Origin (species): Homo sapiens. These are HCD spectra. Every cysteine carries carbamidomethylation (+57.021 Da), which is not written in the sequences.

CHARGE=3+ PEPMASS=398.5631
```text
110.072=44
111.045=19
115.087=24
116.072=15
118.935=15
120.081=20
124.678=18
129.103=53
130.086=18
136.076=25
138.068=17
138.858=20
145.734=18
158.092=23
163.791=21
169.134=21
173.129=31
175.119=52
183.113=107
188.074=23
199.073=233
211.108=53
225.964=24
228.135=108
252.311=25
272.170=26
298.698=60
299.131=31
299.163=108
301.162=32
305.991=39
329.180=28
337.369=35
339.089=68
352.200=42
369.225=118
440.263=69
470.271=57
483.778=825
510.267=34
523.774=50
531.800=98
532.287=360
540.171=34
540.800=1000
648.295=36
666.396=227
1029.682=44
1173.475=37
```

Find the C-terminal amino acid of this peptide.
Arginine, R.

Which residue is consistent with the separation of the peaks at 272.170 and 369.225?
For a gap of 97.055, the match is proline (P), with residue mass 97.053.

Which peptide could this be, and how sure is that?
LNSGRPVTPPR
Estimated confidence: 99%
Close rivals: -

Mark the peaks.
{"158.092": "y1-NH3", "175.119": "y1", "211.108": "b2-NH3", "228.135": "b2", "272.170": "y2", "301.162": "SGR internal", "352.200": "y3-NH3", "369.225": "y3", "440.263": "y8++", "470.271": "y4", "483.778": "y9++", "531.800": "y10-H2O++", "532.287": "y10-NH3++", "540.800": "y10++", "666.396": "y6"}

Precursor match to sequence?
m/z calculated: 398.5632. Resulting error: -0.2 ppm.

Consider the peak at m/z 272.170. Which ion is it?
The ion y2 gives the peak at m/z 272.170; it corresponds to the last 2 residues (PR), charge 1+.

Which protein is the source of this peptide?
Serine/threonine-protein phosphatase PP1-beta catalytic subunit (PPP1CB, P62140), residues 309 to 319.

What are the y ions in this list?
y1, y2, y3, y4, y6, y8, y9 and y10.